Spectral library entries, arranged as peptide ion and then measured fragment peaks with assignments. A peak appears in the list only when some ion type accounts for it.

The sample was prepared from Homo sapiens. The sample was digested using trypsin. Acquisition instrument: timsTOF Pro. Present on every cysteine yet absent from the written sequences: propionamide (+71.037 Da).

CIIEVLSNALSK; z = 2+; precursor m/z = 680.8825
m/z = 234.1488; i = 5; annotation = y2 | m/z = 260.1447; i = 46; annotation = a2 | m/z = 288.1393; i = 18; annotation = b2 | m/z = 342.2058; i = 19; annotation = internal IEV | m/z = 347.2296; i = 6; annotation = y3 | m/z = 386.2046; i = 7; annotation = internal LSNA | m/z = 401.2227; i = 29; annotation = b3 | m/z = 418.2688; i = 14; annotation = y4
m/z = 502.2736; i = 8; annotation = a4 | m/z = 515.2842; i = 9; annotation = y5-NH3 | m/z = 530.2625; i = 19; annotation = b4 | m/z = 532.3125; i = 16; annotation = y5 | m/z = 601.3323; i = 5; annotation = y6-H2O | m/z = 602.3036; i = 7; annotation = y6-NH3 | m/z = 619.3411; i = 46; annotation = y6 | m/z = 629.3337; i = 16; annotation = b5
m/z = 732.4219; i = 64; annotation = y7 | m/z = 742.4076; i = 5; annotation = b6 | m/z = 831.4918; i = 37; annotation = y8 | m/z = 942.5171; i = 11; annotation = y9-H2O | m/z = 960.5370; i = 75; annotation = y9 | m/z = 1073.6199; i = 100; annotation = y10 | m/z = 1186.7092; i = 8; annotation = y11
Probability correct: 99%